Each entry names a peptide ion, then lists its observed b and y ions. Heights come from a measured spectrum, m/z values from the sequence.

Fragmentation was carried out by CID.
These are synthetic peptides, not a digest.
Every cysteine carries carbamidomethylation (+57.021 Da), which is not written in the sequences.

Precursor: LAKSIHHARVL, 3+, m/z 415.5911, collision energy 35
Mz 157.115 Int 11 b3++;
Mz 185.128 Int 10 b2;
Mz 200.631 Int 2 b4++;
Mz 298.187 Int 91 y5++;
Mz 313.223 Int 4 b3;
Mz 325.703 Int 6 b6++;
Mz 366.717 Int 11 y6++;
Mz 387.271 Int 6 y3;
Mz 394.232 Int 9 b7++;
Mz 400.255 Int 4 b4;
Mz 423.259 Int 2 y7++;
Mz 429.751 Int 3 b8++;
Mz 458.309 Int 28 y4;
Mz 466.775 Int 36 y8++;
Mz 513.340 Int 1 b5;
Mz 530.822 Int 100 y9++;
Mz 557.336 Int 9 b10++;
Mz 566.341 Int 63 y10++;
Mz 595.367 Int 29 y5;
Mz 650.398 Int 25 b6;
Mz 732.426 Int 3 y6;
Mz 845.510 Int 1 y7;
Mz 932.542 Int 2 y8

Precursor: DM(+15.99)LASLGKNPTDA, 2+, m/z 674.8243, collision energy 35
Mz 263.070 Int 6 b2;
Mz 306.130 Int 1 y3;
Mz 376.154 Int 7 b3;
Mz 403.182 Int 20 y4;
Mz 408.217 Int 1 y8++;
Mz 416.715 Int 2 b8++;
Mz 447.191 Int 11 b4;
Mz 473.737 Int 1 b9++;
Mz 487.251 Int 2 y10++;
Mz 517.225 Int 11 y5;
Mz 522.263 Int 4 b10++;
Mz 534.223 Int 9 b5;
Mz 543.793 Int 11 y11++;
Mz 572.787 Int 20 b11++;
Mz 617.311 Int 11 y12++;
Mz 630.300 Int 100 b12++;
Mz 645.320 Int 73 y6;
Mz 647.307 Int 27 b6;
Mz 702.342 Int 44 y7;
Mz 704.328 Int 10 b7;
Mz 815.426 Int 13 y8;
Mz 832.423 Int 16 b8;
Mz 902.458 Int 26 y9;
Mz 946.466 Int 33 b9;
Mz 973.495 Int 8 y10;
Mz 1086.579 Int 4 y11;
Mz 1144.567 Int 5 b11

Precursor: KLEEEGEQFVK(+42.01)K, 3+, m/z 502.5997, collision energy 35
Mz 147.113 Int 4 y1;
Mz 242.186 Int 5 b2;
Mz 282.181 Int 17 y4++;
Mz 315.161 Int 4 b5++;
Mz 317.218 Int 22 y2;
Mz 343.671 Int 2 b6++;
Mz 346.211 Int 39 y5++;
Mz 371.229 Int 15 b3;
Mz 408.193 Int 38 b7++;
Mz 410.732 Int 3 y6++;
Mz 416.287 Int 78 y3;
Mz 439.243 Int 7 y7++;
Mz 472.222 Int 81 b8++;
Mz 545.756 Int 59 b9++;
Mz 563.355 Int 100 y4;
Mz 568.285 Int 3 y9++;
Mz 595.290 Int 9 b10++;
Mz 629.314 Int 21 b5;
Mz 632.806 Int 2 y10++;
Mz 680.343 Int 44 b11++;
Mz 686.336 Int 13 b6;
Mz 689.348 Int 2 y11++;
Mz 691.414 Int 33 y5;
Mz 815.378 Int 39 b7;
Mz 877.478 Int 1 y7;
Mz 943.437 Int 17 b8;
Mz 1090.505 Int 1 b9

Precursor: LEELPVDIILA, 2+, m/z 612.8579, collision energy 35
Mz 203.139 Int 19 y2;
Mz 243.134 Int 26 b2;
Mz 316.223 Int 7 y3;
Mz 372.177 Int 19 b3;
Mz 429.307 Int 7 y4;
Mz 485.261 Int 69 b4;
Mz 544.334 Int 36 y5;
Mz 582.313 Int 43 b5;
Mz 681.382 Int 21 b6;
Mz 740.455 Int 79 y7;
Mz 796.409 Int 19 b7;
Mz 853.539 Int 2 y8;
Mz 909.493 Int 36 b8;
Mz 982.582 Int 21 y9;
Mz 1022.577 Int 100 b9

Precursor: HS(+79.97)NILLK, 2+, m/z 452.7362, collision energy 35
Mz 147.113 Int 39 y1;
Mz 243.686 Int 1 y4++;
Mz 260.197 Int 62 y2;
Mz 305.065 Int 17 b2;
Mz 323.141 Int 4 b5++;
Mz 373.281 Int 88 y3;
Mz 379.683 Int 2 b6++;
Mz 384.207 Int 1 y6++;
Mz 419.107 Int 3 b3;
Mz 486.365 Int 9 y4;
Mz 532.192 Int 86 b4;
Mz 600.408 Int 25 y5;
Mz 645.276 Int 100 b5;
Mz 758.360 Int 97 b6;
Mz 767.406 Int 37 y6

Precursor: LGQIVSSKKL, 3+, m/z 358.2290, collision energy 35
Mz 171.113 Int 4 b2;
Mz 281.682 Int 3 y5++;
Mz 299.171 Int 4 b3;
Mz 331.216 Int 2 y6++;
Mz 387.758 Int 6 y7++;
Mz 388.292 Int 3 y3;
Mz 412.255 Int 3 b4;
Mz 451.787 Int 20 y8++;
Mz 471.293 Int 6 b9++;
Mz 480.298 Int 100 y9++;
Mz 562.356 Int 5 y5;
Mz 661.424 Int 2 y6